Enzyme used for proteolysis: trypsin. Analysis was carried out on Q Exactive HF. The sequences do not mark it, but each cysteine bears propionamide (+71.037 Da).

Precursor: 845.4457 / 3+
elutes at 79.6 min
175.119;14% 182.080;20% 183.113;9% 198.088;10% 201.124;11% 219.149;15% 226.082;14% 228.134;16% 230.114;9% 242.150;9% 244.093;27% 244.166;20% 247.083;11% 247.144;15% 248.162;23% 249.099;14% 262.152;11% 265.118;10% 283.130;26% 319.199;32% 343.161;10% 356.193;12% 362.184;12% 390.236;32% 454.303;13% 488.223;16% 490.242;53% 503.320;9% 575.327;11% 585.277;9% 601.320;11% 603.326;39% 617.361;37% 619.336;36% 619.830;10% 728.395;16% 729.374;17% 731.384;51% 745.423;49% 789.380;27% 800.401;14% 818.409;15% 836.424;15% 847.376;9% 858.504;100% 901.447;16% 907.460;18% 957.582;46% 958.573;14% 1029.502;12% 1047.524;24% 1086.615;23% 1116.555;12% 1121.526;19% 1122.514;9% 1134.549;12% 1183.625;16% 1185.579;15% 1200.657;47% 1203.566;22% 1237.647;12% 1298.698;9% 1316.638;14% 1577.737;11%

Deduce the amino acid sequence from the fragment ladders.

A neutral mass of 2533.315 Da follows from the precursor at m/z 845.4457 with charge 3+.

From a start of water plus a proton (19.018), the y ions read from the C-terminal end:
y2 248.162: +229.144 = perhaps K + T (order unknown)
y3 319.199: +71.037 = A
y4 390.236: +71.037 = A
y5 503.320: +113.084 = L/I
y6 617.361: +114.041 = N
y7 745.423: +128.062 = Q
y8 858.504: +113.081 = L/I
y9 957.582: +99.078 = V
y10 1086.615: +129.033 = E
y11 1200.657: +114.042 = N
Final y -> MH+: 1333.67 = a gap that this step does not resolve

b series, N-terminal end first, starting from the mass of a proton (1.007):
b2 249.099: +248.092 = perhaps M(+15.99) + T (order unknown)
b3 362.184: +113.085 = L/I
b4 490.242: +128.058 = Q
b5 603.326: +113.084 = L/I
b6 731.384: +128.058 = Q
b7 818.409: +87.025 = S
b9 1047.524: +229.115 = perhaps Q + T (order unknown)
b10 1134.549: +87.025 = S

The complement of y 1200.657 lies 200.12 from b 1134.549: perhaps L/I + S, or T + V (order unknown)

So far the sequence reads {248.092}LQLQS{229.115}S{200.12}NEVLQNLAA{229.144}, with masses in place of the unread parts. I and L are not distinguished.

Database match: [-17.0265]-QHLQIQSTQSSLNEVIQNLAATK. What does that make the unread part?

[-17.0265]-QH accounts for the 248.092 gap (calc. 248.091).
TQ accounts for the 229.115 gap (calc. 229.106).
SL accounts for the 200.12 gap (calc. 200.116).
TK accounts for the 229.144 gap (calc. 229.143).
The peptide's calculated mass is 2533.314 Da.

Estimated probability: 0.99
Annotated peaks:
| m/z | ion |
|---|---|
| 248.162 | y2 +TK |
| 319.199 | y3 +A |
| 390.236 | y4 +A |
| 503.320 | y5 +L |
| 617.361 | y6 +N |
| 745.423 | y7 +Q |
| 858.504 | y8 +I |
| 957.582 | y9 +V |
| 1086.615 | y10 +E |
| 1200.657 | y11 +N |
| 249.099 | b2 +[-17.0265]-QH |
| 362.184 | b3 +L |
| 490.242 | b4 +Q |
| 603.326 | b5 +I |
| 731.384 | b6 +Q |
| 818.409 | b7 +S |
| 1047.524 | b9 +TQ |
| 1134.549 | b10 +S |
| 789.380 | b14++ |
| 728.395 | y7-NH3 |
| 1183.625 | y11-NH3 |
| 800.401 | b7-H2O |
| 901.447 | b8-H2O |
| 1029.502 | b9-H2O |
| 1116.555 | b10-H2O |
| 1203.566 | b11-H2O |
| 575.327 | a5 |
| 183.113 | SL-H2O internal |
| 201.124 | SL internal |
| 226.082 | NE-H2O internal |
| 228.134 | LN internal |
| 230.114 | TQ internal |
| 242.150 | LQ internal |
| 244.093 | NE internal |
| 343.161 | NEV internal |
| 356.193 | IQN internal |